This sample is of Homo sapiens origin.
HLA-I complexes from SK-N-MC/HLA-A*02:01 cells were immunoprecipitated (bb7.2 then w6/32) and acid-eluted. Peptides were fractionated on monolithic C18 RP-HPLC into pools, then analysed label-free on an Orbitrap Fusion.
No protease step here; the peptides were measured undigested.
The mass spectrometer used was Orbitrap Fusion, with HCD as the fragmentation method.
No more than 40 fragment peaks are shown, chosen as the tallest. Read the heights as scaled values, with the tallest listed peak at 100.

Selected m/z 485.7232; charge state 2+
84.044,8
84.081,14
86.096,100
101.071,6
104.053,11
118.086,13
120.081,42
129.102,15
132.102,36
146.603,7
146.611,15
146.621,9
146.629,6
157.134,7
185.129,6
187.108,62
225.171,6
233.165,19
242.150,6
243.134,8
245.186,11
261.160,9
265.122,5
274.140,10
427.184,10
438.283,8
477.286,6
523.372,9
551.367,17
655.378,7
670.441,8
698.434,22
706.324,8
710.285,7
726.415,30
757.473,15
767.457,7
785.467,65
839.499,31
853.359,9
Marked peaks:
imm(L/I) 86.096
imm(F) 120.081
a_2+ 233.165
y_1+ 118.086
imm(M) 104.053
b_2+ 261.160
b_8+ 853.359
imm(E-H2O) 84.044
b_7+ 706.324
y_7+ 710.285
y_2+ 265.122
Peptide: FIMEGGAM[Oxidation]V
How sure: 90%
Could also be: none in contention
Mods: oxidation on M8
Monoisotopic mass: 969.4300 Da
Precursor error: +1.9 ppm
From protein: DNA replication licensing factor MCM5 (MCM5, P33992)
Organism: Homo sapiens
Order taken from the database: F1-I2, M3-A7